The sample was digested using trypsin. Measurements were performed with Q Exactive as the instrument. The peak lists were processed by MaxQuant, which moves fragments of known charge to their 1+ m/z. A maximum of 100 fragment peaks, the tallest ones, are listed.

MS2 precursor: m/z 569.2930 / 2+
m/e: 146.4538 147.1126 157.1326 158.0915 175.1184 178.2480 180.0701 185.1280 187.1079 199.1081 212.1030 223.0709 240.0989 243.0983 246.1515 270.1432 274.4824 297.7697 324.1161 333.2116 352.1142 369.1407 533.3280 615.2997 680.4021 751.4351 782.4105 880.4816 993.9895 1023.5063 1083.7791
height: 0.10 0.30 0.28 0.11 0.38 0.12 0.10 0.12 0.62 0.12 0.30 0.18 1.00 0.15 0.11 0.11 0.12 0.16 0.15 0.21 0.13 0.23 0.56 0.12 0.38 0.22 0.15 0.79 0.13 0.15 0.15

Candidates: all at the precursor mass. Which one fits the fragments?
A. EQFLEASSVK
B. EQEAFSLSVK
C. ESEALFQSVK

Which one? B, EQEAFSLSVK. b and y ions with a match: 3 for A, 6 for B and 2 for C.

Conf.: 0.99
Assignments: 147.11 is y1, 187.11 is int(SV), 240.10 is b2-18, 333.21 is y3, 369.14 is b3-18, 533.33 is y5, 680.40 is y6, 751.44 is y7, 880.48 is y8